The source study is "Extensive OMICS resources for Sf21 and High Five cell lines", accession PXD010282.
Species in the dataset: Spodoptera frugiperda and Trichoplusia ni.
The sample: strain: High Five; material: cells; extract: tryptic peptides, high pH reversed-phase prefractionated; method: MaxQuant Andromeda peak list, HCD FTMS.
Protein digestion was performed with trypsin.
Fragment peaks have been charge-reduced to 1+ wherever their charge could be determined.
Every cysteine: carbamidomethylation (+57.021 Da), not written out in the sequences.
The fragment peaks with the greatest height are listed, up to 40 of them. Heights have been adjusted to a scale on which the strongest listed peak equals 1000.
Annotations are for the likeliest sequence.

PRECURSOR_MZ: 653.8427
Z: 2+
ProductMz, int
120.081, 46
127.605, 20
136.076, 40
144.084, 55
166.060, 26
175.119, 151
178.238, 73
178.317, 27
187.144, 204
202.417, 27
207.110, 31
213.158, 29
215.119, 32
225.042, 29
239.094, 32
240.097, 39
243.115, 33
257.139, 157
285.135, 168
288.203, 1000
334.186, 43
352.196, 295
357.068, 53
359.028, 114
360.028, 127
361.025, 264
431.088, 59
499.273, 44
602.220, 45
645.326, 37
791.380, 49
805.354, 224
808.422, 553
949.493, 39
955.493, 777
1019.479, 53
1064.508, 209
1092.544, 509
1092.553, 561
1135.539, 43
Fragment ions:
immonium F 120.081
immonium Y 136.076
y1 175.119
a2 187.144
internal HF-CO 257.139
internal HF 285.135
y2 288.203
b3-H2O 334.186
b3 352.196
b4 499.273
precursor-NH3++ 645.326
b6 791.380
y6 808.422
y7 955.493
b8 1019.479
y8 1092.544
Plausible peptides:
1. TIHFYELDIR (confidence 99%)
Elemental formula: C61H91N15O17
Calculated mass: 1305.6717 Da
Precursor error: -0.7 ppm
Backbone bonds with an ion: 6 of 9
Source protein: UDP-glucose 4-epimerase (LOC113494210, A0A7E5VIV4)
Taxon: Trichoplusia ni
Measured neutral mass: 1305.671 Da
Order not fixed by the main ion series: T1-I2, Y5-E6, L7-D8